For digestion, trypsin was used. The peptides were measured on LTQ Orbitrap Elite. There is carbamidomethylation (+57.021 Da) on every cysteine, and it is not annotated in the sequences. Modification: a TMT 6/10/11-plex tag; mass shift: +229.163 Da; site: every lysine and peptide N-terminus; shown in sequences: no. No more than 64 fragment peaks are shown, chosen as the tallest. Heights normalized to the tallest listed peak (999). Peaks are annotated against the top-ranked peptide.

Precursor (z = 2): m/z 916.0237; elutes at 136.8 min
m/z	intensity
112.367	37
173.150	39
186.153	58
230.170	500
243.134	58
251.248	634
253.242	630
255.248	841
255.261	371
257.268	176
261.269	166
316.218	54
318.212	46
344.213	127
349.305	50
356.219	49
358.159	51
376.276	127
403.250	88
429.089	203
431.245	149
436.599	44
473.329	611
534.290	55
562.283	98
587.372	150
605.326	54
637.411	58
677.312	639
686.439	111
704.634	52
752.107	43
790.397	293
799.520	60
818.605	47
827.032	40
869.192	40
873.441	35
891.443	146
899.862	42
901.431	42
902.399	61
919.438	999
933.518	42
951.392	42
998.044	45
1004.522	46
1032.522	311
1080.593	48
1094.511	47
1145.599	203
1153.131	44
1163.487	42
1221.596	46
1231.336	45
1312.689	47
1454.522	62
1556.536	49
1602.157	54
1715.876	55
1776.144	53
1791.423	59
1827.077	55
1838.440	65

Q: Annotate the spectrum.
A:
ion	m/z
y1	376.28
y2	473.33
y3	587.37
y4	686.44
y5	799.52
b1	344.21
b2	431.25
b3	562.28
b4	677.31
b5	790.40
b6	919.44
b7	1032.52
b8	1145.60
b6-H2O	901.43
a1	316.22
a2	403.25
a3	534.29
a6	891.44
a7	1004.52
internal LE	243.13
internal LEI	356.22
internal DLE	358.16
whole tag	230.17

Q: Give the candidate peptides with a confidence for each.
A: NSMDLEIIVNPK
Confidence in the match: near certain

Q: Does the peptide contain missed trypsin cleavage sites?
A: There are none.

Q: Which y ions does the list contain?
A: y1, y2, y3, y4 and y5.

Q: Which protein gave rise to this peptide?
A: UTP--glucose-1-phosphate uridylyltransferase (A0A3Q2D5E9), residues 342 to 353 (other genes whose proteins hold it: 1).